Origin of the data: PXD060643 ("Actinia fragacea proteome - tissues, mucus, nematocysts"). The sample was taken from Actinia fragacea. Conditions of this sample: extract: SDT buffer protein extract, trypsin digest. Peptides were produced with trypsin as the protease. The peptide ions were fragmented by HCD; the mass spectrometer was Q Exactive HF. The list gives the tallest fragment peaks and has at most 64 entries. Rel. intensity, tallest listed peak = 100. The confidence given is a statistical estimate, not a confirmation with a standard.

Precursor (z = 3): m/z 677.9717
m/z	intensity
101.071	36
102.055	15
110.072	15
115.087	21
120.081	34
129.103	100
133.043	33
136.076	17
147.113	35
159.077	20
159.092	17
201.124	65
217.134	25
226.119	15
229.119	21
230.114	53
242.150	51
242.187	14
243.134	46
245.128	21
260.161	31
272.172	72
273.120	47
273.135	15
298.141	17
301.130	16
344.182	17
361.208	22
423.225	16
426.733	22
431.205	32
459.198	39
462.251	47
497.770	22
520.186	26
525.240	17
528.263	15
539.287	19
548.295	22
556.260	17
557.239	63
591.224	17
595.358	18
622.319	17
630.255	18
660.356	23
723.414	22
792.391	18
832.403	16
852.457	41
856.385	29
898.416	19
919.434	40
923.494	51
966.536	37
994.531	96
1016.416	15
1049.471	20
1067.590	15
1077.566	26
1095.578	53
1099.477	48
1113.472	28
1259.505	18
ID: KLPFC(cam)DASPC(cam)SM(ox)AQFEK
Chance of being right: 99%
Elemental formula: C87H134N22O28S3 | Precursor mass error: +1.6 ppm | Matched intensity: 28% | Cleavages seen: 8 of 16 | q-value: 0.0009 | Protein: Counting factor 60-like (LOC116299823, A0A6P8I8L1) | Protein positions: 395-411 | Measured neutral mass: 2030.893 Da
Interpreted peaks: 101.071 [imm(Q)], 102.055 [imm(E)], 120.081 [imm(F)], 129.103 [y1-H2O], 133.043 [imm(C(cam))], 147.113 [y1], 242.187 [b2], 423.225 [y3], 525.240 [y9-CH4SO(2+)], 557.239 [y9(2+)], 622.319 [y5], 792.391 [y7-CH4SO], 832.403 [b7], 856.385 [y7], 919.434 [b8], 1016.416 [y8], 1049.471 [y9-CH4SO], 1113.472 [y9]